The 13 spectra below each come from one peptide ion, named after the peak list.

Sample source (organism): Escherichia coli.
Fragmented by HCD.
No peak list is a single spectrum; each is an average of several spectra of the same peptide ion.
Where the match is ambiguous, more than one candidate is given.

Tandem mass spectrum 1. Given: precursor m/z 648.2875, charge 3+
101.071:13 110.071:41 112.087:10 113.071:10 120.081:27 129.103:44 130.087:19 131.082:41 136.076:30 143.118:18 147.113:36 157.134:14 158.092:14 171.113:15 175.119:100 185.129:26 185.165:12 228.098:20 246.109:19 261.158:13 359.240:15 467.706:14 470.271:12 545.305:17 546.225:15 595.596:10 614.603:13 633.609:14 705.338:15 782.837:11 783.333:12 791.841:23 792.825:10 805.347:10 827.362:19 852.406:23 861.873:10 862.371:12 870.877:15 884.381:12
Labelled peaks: 175.119 -> y1 | 359.240 -> y3 | 545.305 -> y5 | 705.338 -> y6 | 852.406 -> y7 | 595.596 -> y17^3 | 614.603 -> y18^3 | 246.109 -> b3 | 546.225 -> b12^2 | 158.092 -> y1-NH3 | 470.271 -> y4-H2O | 805.347 -> y15-NH3^2 | 884.381 -> y17-NH3^2 | 228.098 -> b3-H2O | 131.082 -> a2 | 157.134 -> int AI-CO | 185.129 -> int AI | 110.071 -> H immonium | 112.087 -> R-NH3 immonium | 120.081 -> F immonium
Leading candidate: TGSAGGTGHVVEFC(cam)GEAIR with a potassium ion in place of a proton (+37.956 Da) (unlocalised)
Confidence in the match: fairly high
Protein match: 3-isopropylmalate dehydratase large subunit (leuC, P0A6A6) | Species: Escherichia coli

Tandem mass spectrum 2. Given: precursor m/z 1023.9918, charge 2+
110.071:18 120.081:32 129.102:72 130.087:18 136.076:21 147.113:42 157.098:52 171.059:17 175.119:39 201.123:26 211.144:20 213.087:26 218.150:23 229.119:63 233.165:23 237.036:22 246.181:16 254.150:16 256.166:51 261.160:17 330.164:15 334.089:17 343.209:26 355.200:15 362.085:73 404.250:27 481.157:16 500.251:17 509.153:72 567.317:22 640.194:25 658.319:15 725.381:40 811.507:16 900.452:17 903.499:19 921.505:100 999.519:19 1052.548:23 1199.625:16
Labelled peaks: 147.113 -> y1 | 246.181 -> y2 | 404.250 -> y4 | 567.317 -> y5 | 725.381 -> y7 | 921.505 -> y9 | 1052.548 -> y10 | 1199.625 -> y11 | 157.098 -> b2 | 256.166 -> b3 | 130.087 -> y1-NH3 | 903.499 -> y9-H2O | 129.102 -> a2 | 201.123 -> int TV | 229.119 -> int VE | 254.150 -> int PVG | 330.164 -> int VET | 355.200 -> int PVGT | 120.081 -> F immonium | 136.076 -> Y immonium
Leading candidate: GVVETPC(hex)FMPVGTYGTVK
Confidence in the match: high
Protein match: Queuine tRNA-ribosyltransferase (tgt, P0A847) | Species: Escherichia coli | Residues the ladder does not order: G1-V2, E4-C7, P10-V11, G12-T13, G15-T16

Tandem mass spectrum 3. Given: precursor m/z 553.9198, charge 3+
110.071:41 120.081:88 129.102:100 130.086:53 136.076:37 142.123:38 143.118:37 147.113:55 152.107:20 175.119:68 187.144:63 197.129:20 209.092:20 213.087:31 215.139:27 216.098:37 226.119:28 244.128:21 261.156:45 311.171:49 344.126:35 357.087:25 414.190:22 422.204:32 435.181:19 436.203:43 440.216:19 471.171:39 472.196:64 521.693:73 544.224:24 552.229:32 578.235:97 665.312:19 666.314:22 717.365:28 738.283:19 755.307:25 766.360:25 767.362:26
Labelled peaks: 147.113 -> y1 | 261.156 -> y2 | 717.365 -> y6 | 215.139 -> b2 | 129.102 -> y1-H2O | 130.086 -> y1-NH3 | 244.128 -> y2-NH3 | 197.129 -> b2-H2O | 311.171 -> b3-H2O | 187.144 -> a2 | 344.126 -> int PDM | 120.081 -> F immonium
Leading candidate: LTNFSNLDPDMLNK with a potassium ion in place of a proton (+37.956 Da); the site is not settled
Confidence in the match: fairly high
Protein match: Spermidine/putrescine-binding periplasmic protein (potD, P0AFK9) | Species: Escherichia coli

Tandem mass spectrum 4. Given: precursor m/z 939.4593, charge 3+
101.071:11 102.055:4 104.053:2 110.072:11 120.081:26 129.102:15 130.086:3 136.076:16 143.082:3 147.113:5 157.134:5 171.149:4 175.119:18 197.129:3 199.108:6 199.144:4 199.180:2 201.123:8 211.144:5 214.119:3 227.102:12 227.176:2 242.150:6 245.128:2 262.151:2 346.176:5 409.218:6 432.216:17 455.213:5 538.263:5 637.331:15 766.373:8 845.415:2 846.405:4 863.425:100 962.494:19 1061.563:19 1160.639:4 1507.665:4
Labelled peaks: 175.119 -> y1 | 262.151 -> y2 | 409.218 -> y3 | 538.263 -> y4 | 637.331 -> y5 | 863.425 -> y7 | 432.216 -> y7^2 | 962.494 -> y8 | 1061.563 -> y9 | 1160.639 -> y10 | 245.128 -> y2-NH3 | 845.415 -> y7-H2O | 846.405 -> y7-NH3 | 143.082 -> int AA | 171.149 -> int VV-CO | 197.129 -> int VP | 199.108 -> int PE-CO | 199.144 -> int VV | 214.119 -> int AAA | 227.102 -> int PE | 242.150 -> int IAG | 455.213 -> int PEVE | 102.055 -> E immonium | 120.081 -> F immonium | 136.076 -> Y immonium
Leading candidate: YCGDLTLAAAIAGGCEFVVVPEVEFSR
Confidence in the match: fairly high
Protein match: ATP-dependent 6-phosphofructokinase isozyme 1 (pfkA, P0A796) | Species: Escherichia coli | Residues the ladder does not order: Y1-F17, P21-E22

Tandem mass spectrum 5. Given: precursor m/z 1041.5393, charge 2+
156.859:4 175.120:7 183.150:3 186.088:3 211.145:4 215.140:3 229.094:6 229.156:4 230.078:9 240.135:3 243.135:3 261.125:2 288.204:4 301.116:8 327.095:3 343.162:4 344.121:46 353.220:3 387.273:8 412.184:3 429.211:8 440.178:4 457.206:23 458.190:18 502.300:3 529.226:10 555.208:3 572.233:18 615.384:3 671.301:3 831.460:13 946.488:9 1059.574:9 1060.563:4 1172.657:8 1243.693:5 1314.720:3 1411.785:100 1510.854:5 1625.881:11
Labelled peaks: 175.120 -> y1 | 288.204 -> y2 | 387.273 -> y3 | 502.300 -> y4 | 615.384 -> y5 | 831.460 -> y7 | 946.488 -> y8 | 1059.574 -> y9 | 1172.657 -> y10 | 1243.693 -> y11 | 1314.720 -> y12 | 1411.785 -> y13 | 1510.854 -> y14 | 1625.881 -> y15 | 229.094 -> b2 | 344.121 -> b3 | 457.206 -> b4 | 572.233 -> b5 | 671.301 -> b6 | 327.095 -> b3-NH3 | 440.178 -> b4-NH3 | 555.208 -> b5-NH3 | 429.211 -> a4 | 215.140 -> int EI-CO | 230.078 -> int ND | 240.135 -> int PAA | 243.135 -> int EI | 343.162 -> int NDI | 353.220 -> int PAAL | 458.190 -> int NDID | 1060.563 -> y9 13C
Leading candidate: (carb)-ANDIDVPAALIDSEIDVLR
Confidence in the match: high
Protein match: Trigger factor (tig, P0A850) | Species: Escherichia coli | Residues the ladder does not order: A1-N2, S13-E14

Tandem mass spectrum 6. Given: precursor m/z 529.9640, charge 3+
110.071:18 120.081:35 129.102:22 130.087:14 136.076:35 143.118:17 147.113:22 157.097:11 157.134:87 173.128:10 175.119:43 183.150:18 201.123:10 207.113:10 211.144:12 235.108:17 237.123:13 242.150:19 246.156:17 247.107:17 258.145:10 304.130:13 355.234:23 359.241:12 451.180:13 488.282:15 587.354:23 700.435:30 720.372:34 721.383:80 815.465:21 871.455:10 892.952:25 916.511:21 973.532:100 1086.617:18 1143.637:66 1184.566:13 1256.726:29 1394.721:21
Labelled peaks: 175.119 -> y1 | 246.156 -> y2 | 359.241 -> y3 | 488.282 -> y4 | 587.354 -> y5 | 700.435 -> y6 | 815.465 -> y7 | 916.511 -> y8 | 973.532 -> y9 | 1086.617 -> y10 | 1143.637 -> y11 | 1256.726 -> y12 | 355.234 -> int AILG
Leading candidate: M(ox)AILGLGTDIVEIAR
Confidence in the match: high
Protein match: Holo-[acyl-carrier-protein] synthase (acpS, P24224) | Species: Escherichia coli | Residues the ladder does not order: M1-I3

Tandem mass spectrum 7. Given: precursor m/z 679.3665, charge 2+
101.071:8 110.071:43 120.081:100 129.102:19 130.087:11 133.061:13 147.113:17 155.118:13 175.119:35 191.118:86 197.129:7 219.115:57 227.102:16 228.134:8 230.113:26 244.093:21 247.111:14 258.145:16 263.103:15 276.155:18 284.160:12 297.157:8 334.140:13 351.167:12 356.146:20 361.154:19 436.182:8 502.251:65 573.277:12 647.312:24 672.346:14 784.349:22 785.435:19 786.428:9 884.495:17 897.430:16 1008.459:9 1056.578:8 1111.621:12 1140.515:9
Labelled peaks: 175.119 -> y1 | 573.277 -> y5 | 672.346 -> y6 | 884.495 -> y8 | 1111.621 -> y10 | 247.111 -> b2 | 361.154 -> b3 | 297.157 -> b3-CH4SO | 219.115 -> a2 | 110.071 -> H immonium
Leading candidate: M(ox)VNLVIVSHSSR
Confidence in the match: high
Protein match: PEP-dependent dihydroxyacetone kinase, phosphoryl donor subunit DhaM (dhaM, P37349) | Species: Escherichia coli | Residues the ladder does not order: M1-V2, V5-I6, S8-S11

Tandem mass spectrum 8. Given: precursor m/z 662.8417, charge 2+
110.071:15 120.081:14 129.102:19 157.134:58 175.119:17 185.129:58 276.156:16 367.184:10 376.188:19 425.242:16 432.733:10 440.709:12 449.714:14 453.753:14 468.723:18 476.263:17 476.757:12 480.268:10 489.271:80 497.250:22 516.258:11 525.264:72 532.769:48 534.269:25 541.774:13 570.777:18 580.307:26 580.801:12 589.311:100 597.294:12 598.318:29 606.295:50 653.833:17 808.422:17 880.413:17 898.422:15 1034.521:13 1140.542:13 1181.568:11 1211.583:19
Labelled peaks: 276.156 -> y2 | 898.422 -> y8 | 449.714 -> y8^2 | 1140.542 -> y10 | 570.777 -> y10^2 | 1211.583 -> y11 | 606.295 -> y11^2 | 185.129 -> b2 | 589.311 -> b11^2 | 880.413 -> y8-H2O | 440.709 -> y8-H2O^2 | 597.294 -> y11-H2O^2 | 580.307 -> b11-H2O^2 | 580.801 -> b11-NH3^2 | 157.134 -> a2 | 653.833 -> parent-H2O^2
Leading candidate: IALESVLLGDKE, carrying a potassium ion in place of a proton (+37.956 Da) at an undetermined site
Confidence in the match: fairly high
Protein match: Purine nucleoside phosphorylase DeoD-type (deoD, P0ABP8) | Species: Escherichia coli

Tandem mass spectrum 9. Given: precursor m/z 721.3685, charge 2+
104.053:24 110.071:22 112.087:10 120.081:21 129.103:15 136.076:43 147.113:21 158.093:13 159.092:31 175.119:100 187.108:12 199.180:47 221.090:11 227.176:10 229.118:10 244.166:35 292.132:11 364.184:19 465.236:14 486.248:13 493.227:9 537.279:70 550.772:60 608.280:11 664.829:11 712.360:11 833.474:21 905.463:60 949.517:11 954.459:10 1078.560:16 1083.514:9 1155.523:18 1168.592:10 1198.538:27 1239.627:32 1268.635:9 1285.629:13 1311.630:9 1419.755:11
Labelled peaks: 175.119 -> y1 | 537.279 -> y4 | 949.517 -> y8 | 1078.560 -> y9 | 608.280 -> y10^2 | 664.829 -> y11^2 | 227.176 -> b2 | 364.184 -> b3 | 493.227 -> b4 | 905.463 -> b8 | 158.093 -> y1-NH3 | 1198.538 -> y10-NH3 | 1311.630 -> y11-NH3 | 199.180 -> a2 | 465.236 -> a4 | 712.360 -> parent-H2O^2 | 229.118 -> int LD | 292.132 -> int QY | 112.087 -> R-NH3 immonium | 136.076 -> Y immonium
Leading candidate: LIDEALLDQYAR and a sodium ion in place of a proton (+21.982 Da), position not fixed by the fragments
Confidence in the match: high
Protein match: Periplasmic chaperone PpiD (ppiD, P0ADY1) | Species: Escherichia coli

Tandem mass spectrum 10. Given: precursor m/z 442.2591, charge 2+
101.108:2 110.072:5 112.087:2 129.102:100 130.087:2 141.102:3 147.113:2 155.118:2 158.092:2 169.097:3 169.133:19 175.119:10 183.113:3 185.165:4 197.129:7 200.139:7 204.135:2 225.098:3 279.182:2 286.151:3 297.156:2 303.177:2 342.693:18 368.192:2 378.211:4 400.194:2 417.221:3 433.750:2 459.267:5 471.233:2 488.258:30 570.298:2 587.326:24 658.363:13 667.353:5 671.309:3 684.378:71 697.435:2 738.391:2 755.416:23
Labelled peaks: 175.119 -> y1 | 459.267 -> y4 | 587.326 -> y5 | 658.363 -> y6 | 755.416 -> y7 | 378.211 -> y7^2 | 158.092 -> y1-NH3 | 570.298 -> y5-NH3 | 738.391 -> y7-NH3 | 279.182 -> b3-H2O | 101.108 -> a1 | 433.750 -> parent-NH3^2 | 297.156 -> int PAQ | 368.192 -> int PAQA | 112.087 -> R-NH3 immonium
Leading candidate: KPAQAVNR
Confidence in the match: high
Protein match: Translation initiation factor IF-2 (infB, P0A705) | Species: Escherichia coli | Residues the ladder does not order: A5-N7

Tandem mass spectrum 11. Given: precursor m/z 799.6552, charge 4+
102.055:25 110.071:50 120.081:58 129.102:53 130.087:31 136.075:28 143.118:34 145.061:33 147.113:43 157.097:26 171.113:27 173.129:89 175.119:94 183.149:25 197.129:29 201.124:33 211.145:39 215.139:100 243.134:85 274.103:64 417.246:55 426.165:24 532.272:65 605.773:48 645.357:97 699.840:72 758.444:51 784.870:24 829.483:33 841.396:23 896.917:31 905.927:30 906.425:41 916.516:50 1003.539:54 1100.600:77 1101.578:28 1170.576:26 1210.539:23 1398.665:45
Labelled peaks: 175.119 -> y1 | 417.246 -> y3 | 532.272 -> y4 | 645.357 -> y5 | 758.444 -> y6 | 829.483 -> y7 | 916.516 -> y8 | 1003.539 -> y9 | 1100.600 -> y10 | 243.134 -> b2 | 841.396 -> b15^2 | 905.927 -> b16^2 | 896.917 -> b16-H2O^2 | 102.055 -> a1 | 215.139 -> a2 | 143.118 -> int VA-CO | 171.113 -> int VA | 110.071 -> H immonium | 136.075 -> Y immonium | 906.425 -> b16^2 13C
Leading candidate: ELLTQMGHLY(ox)GHVADELATPSSAILDIER
Confidence in the match: fairly high
Protein match: Aspartate-semialdehyde dehydrogenase (asd, P0A9Q9) | Species: Escherichia coli | Residues the ladder does not order: E1-L2, L3-D15, L17-T19, I27-E28

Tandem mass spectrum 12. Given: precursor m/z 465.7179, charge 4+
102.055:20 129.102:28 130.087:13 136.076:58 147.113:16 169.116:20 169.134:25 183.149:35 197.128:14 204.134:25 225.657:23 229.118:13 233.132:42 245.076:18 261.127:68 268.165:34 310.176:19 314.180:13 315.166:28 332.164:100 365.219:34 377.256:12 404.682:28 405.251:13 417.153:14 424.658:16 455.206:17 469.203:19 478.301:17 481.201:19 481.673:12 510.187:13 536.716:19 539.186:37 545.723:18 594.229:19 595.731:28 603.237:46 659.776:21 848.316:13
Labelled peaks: 147.113 -> y1 | 204.134 -> y2 | 603.237 -> y10^2 | 659.776 -> y11^2 | 261.127 -> b2 | 332.164 -> b3 | 129.102 -> y1-H2O | 130.087 -> y1-NH3 | 314.180 -> y3-H2O | 315.166 -> y3-NH3 | 594.229 -> y10-H2O^2 | 197.128 -> b2-CH4SO | 268.165 -> b3-CH4SO | 365.219 -> b4-CH4SO | 478.301 -> b5-CH4SO | 233.132 -> a2 | 245.076 -> int DE | 102.055 -> E immonium | 136.076 -> Y immonium
Leading candidate: M(ox)IAPILDEIADEYQGK, carrying a potassium ion in place of a proton (+37.956 Da) at an undetermined site
Confidence in the match: fairly high
Protein match: Thioredoxin 1 (trxA, P0AA25) | Species: Escherichia coli

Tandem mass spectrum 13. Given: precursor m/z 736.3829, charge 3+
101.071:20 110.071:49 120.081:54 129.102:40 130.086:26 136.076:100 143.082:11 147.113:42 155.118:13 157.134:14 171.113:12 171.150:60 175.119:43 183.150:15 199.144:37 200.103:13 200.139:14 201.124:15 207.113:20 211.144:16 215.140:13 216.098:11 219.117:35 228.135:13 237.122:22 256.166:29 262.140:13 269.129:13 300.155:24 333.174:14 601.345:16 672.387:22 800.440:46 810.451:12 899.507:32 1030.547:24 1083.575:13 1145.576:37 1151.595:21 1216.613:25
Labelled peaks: 147.113 -> y1 | 262.140 -> y2 | 333.174 -> y3 | 810.451 -> y7 | 1083.575 -> y10 | 199.144 -> b2 | 129.102 -> y1-H2O | 130.086 -> y1-NH3 | 171.150 -> a2 | 300.155 -> int IAD | 110.071 -> H immonium | 136.076 -> Y immonium
Leading candidate: VVYAQ(deam)SALGAYSSVHNIIADK
Confidence in the match: fairly high
Protein match: Quinone oxidoreductase 1 (qorA, P28304) | Species: Escherichia coli | Residues the ladder does not order: Y3-Y11, S12-V14, H15-I18